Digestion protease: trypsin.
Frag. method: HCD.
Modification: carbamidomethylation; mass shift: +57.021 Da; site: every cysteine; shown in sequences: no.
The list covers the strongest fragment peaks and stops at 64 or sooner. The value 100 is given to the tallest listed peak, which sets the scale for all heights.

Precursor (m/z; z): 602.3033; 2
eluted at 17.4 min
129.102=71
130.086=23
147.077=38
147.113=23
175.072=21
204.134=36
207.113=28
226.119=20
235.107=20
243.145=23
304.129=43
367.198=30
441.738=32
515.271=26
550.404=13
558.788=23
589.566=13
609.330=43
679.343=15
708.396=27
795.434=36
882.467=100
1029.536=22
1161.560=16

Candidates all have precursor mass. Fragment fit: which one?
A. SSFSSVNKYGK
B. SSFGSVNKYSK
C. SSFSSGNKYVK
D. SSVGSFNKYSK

A
For the b and y ions, the match counts are 12 for A, 7 for B, 9 for C and 5 for D.

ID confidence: 99%
What each peak is: 147.113 = y1, 204.134 = y2, 367.198 = y3, 609.330 = y5, 708.396 = y6, 795.434 = y7, 882.467 = y8, 441.738 = y8^2+, 1029.536 = y9, 515.271 = y9^2+, 558.788 = y10^2+, 175.072 = b2, 129.102 = y1-H2O, 130.086 = y1-NH3, 304.129 = b3-H2O, 147.077 = a2, 207.113 = int(SF-CO), 235.107 = int(SF), 243.145 = int(NK)